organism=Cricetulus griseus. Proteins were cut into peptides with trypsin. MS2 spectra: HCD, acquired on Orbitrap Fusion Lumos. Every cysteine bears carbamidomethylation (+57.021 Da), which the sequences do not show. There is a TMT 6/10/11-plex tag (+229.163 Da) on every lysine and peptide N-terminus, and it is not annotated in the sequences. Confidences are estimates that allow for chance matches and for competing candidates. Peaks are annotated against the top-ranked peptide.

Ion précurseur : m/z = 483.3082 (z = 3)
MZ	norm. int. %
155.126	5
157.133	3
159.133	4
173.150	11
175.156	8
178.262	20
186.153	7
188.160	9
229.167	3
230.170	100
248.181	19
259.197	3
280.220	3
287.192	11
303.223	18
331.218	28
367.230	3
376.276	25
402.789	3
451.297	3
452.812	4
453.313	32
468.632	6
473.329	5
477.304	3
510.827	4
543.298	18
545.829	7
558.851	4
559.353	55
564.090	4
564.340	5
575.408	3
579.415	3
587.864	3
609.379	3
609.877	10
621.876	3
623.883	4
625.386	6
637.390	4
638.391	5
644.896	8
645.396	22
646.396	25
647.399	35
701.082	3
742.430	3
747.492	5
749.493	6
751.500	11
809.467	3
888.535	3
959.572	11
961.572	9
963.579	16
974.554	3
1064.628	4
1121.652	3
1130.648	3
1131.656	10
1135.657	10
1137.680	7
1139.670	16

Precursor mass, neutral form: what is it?
A neutral mass of 1446.903 Da follows from (m/z − 1.00728) × 3.

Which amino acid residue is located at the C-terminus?
The residue is lysine (K).

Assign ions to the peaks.
y(1)	376.276
y(3)^2	402.789
y(4)^2	453.313
y(5)^2	510.827
y(6)^2	559.353
b(1)	331.218
b(3)	543.298
a(1)	303.223
precursor-H2O^3	477.304
internal-PDTAK	742.430
tag ion	230.170

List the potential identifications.
TPDTAKK
P(correct): 99%
Close rivals: none in contention

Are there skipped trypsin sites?
After K6; 1 in total.

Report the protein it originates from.
Chromatin assembly factor 1 subunit B (Chaf1b, A0A9J7G1Q4), residues 401 to 407 (not unique: other genes encoding it, 1).